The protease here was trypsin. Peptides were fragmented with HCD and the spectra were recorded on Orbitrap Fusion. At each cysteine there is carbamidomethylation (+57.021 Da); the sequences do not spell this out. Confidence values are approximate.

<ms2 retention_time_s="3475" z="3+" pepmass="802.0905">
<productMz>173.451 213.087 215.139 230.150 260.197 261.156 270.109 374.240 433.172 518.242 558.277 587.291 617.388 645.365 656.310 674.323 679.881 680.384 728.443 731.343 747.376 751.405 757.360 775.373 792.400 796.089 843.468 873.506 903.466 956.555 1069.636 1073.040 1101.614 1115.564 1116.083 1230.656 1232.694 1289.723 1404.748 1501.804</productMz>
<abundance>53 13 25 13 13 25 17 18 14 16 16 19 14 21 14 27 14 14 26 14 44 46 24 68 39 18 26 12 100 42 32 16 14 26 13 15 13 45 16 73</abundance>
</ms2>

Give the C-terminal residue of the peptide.
The residue is lysine (K).

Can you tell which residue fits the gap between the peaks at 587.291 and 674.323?
Observed 87.032, residue mass 87.032, matched to serine (S).

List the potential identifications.
NRGGTTSTKPDGYLLDRPSQLK, confident

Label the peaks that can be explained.
- 213.087: internal-PD
- 230.150: internal-TK
- 260.197: y2
- 270.109: internal-PDG
- 433.172: internal-PDGY
- 558.277: b11^2+
- 587.291: b6
- 645.365: y11^2+
- 656.310: b7-H2O
- 674.323: b7
- 728.443: y6
- 747.376: a8
- 751.405: y13^2+
- 757.360: b8-H2O
- 775.373: b8
- 796.089: precursor-H2O^3+
- 843.468: y7
- 903.466: b9
- 956.555: y8
- 1069.636: y9
- 1073.040: b20^2+
- 1232.694: y10
- 1289.723: y11
- 1404.748: y12
- 1501.804: y13
Likely interfering peptide: EIKEEVLKEEINK, charge 2, m/z 800.94; its peaks: y2 261.156, y3 374.240, y7 873.506, y9 1101.614, y10 1230.656